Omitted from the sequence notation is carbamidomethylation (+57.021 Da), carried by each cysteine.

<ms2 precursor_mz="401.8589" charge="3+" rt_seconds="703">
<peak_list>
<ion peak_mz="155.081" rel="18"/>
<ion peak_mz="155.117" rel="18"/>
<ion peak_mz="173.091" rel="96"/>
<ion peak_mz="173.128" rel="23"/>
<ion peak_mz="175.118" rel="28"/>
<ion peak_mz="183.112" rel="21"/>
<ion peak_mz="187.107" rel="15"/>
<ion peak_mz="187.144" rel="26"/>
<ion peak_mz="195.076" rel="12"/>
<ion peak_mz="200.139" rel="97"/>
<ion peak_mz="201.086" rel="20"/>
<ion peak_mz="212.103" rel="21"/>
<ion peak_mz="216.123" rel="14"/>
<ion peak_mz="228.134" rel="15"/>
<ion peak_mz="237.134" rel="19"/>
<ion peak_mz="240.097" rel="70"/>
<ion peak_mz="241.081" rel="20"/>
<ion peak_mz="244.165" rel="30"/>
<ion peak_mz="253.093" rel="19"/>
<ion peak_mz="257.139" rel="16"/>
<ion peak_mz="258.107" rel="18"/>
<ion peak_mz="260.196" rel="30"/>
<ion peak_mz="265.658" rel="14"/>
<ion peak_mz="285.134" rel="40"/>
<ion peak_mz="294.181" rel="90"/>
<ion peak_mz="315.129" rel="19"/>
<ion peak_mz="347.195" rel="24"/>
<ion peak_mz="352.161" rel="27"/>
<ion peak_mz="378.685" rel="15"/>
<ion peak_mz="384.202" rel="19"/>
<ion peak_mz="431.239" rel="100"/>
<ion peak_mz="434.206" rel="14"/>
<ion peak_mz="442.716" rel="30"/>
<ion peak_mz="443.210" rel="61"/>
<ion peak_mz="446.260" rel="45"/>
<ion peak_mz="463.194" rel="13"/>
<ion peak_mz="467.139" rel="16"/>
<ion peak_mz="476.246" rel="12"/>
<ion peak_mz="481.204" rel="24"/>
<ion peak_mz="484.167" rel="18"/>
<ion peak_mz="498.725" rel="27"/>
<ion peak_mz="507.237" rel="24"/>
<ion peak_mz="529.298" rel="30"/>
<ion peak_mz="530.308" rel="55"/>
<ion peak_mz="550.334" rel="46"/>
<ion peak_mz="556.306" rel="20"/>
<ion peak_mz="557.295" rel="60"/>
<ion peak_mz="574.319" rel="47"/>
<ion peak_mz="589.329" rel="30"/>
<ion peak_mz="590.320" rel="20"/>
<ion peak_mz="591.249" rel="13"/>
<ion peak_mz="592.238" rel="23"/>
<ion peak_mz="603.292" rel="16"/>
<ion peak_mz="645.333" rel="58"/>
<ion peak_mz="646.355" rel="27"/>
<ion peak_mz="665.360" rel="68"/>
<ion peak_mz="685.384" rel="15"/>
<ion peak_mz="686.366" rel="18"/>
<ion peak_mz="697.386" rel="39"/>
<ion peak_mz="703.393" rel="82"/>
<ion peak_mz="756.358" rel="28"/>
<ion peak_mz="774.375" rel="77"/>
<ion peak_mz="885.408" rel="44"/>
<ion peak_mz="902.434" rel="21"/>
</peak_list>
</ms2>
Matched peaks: {"294.181": "y2 +FK", "431.239": "y3 +H", "216.123": "y3^2", "530.308": "y4 +V", "265.658": "y4^2", "645.333": "y5 +D", "774.375": "y6 +E", "902.434": "y7 +Q", "173.091": "b2 +TA", "378.685": "y6-H2O^2", "885.408": "y7-NH3", "442.716": "y7-H2O^2", "443.210": "y7-NH3^2", "507.237": "y8-H2O^2", "155.081": "b2-H2O", "352.161": "int(DVH)", "384.202": "int(VHF)", "481.204": "int(EDVH)"}
Peptide candidates:
1) TAEQEDVHFK - firm, 99%
Chemical formula: C52H78N14O19
Calculated mass: 1202.5568 Da
Precursor error: -1.6 ppm
Intensity explained: 37%
Backbone bonds with an ion: 7 of 9
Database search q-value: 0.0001
Taxon: Saccharomyces cerevisiae
Neutral mass: 1202.555 Da

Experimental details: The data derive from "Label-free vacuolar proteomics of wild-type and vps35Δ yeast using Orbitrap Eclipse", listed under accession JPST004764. Sample organism: Saccharomyces cerevisiae. The sample: strain: BY4741; material: isolated vacuoles; genotype: vps35 deletion; time: stationary phase. Digest: trypsin. Fragment spectra were generated by HCD and measured on Orbitrap Eclipse.